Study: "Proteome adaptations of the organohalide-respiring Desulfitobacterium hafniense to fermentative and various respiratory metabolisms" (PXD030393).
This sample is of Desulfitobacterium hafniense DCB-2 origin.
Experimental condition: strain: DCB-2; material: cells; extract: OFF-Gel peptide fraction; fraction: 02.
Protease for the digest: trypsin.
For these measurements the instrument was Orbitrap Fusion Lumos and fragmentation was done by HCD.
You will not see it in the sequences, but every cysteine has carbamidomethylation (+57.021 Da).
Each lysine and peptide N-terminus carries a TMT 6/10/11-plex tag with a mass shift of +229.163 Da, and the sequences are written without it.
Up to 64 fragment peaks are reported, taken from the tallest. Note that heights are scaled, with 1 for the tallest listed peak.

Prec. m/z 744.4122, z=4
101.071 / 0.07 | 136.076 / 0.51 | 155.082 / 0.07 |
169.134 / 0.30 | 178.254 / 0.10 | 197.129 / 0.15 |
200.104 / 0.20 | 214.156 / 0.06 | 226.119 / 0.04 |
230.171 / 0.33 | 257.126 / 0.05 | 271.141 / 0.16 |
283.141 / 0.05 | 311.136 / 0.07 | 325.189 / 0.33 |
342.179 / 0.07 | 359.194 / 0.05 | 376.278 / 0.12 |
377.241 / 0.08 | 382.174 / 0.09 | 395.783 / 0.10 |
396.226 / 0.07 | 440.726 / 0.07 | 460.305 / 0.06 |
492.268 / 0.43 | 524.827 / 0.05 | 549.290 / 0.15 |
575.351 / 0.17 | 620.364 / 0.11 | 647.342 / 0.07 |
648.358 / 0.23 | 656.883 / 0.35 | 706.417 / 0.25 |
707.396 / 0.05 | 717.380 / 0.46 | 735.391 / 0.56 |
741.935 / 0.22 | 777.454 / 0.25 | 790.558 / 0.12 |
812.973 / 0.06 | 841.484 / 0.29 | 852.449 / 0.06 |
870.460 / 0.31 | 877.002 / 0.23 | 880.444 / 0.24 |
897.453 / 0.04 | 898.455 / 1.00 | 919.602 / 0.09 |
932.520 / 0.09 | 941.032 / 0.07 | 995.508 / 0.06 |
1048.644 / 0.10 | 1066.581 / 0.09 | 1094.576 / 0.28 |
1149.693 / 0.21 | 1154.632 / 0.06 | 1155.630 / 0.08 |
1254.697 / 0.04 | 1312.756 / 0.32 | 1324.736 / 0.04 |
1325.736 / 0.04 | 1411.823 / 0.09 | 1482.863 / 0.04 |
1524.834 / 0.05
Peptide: FN(deam)GVSYPVQAGAAAVYTEEGKK
ID confidence: secure, 99%
Modified residues: deamidation on N2
Chemical formula: C127[13C]12H215N28[15N]3O40
Precursor mass error: +4.7 ppm
Explained intensity: 90%
Bonds covered: 20 of 21
Source protein: LL-diaminopimelate aminotransferase (dapL, Q18T09)
Precursor neutral mass: 2973.620 Da
Stretches of unproven order: G20-K21
Fragment annotation:
- 376.278: y1
- 790.558: y3
- 395.783: y3(2+)
- 919.602: y4
- 460.305: y4(2+)
- 1048.644: y5
- 524.827: y5(2+)
- 1149.693: y6
- 575.351: y6(2+)
- 1312.756: y7
- 656.883: y7(2+)
- 1411.823: y8
- 706.417: y8(2+)
- 1482.863: y9
- 741.935: y9(2+)
- 777.454: y10(2+)
- 812.973: y11(2+)
- 841.484: y12(2+)
- 877.002: y13(2+)
- 941.032: y14(2+)
- 377.241: b1
- 492.268: b2
- 549.290: b3
- 648.358: b4
- 735.391: b5
- 898.455: b6
- 995.508: b7
- 1094.576: b8
- 932.520: y14-NH3(2+)
- 1155.630: y18-NH3(2+)
- 717.380: b5-H2O
- 880.444: b6-H2O
- 620.364: a4
- 707.396: a5
- 870.460: a6
- 1066.581: a8
- 169.134: int(PV-CO)
- 197.129: int(PV)
- 200.104: int(QA)
- 257.126: int(QAG)
- 271.141: int(AGAA)
- 325.189: int(PVQ)
- 396.226: int(PVQA)
- 101.071: immonium Q
- 136.076: immonium Y
- 230.171: cleaved tag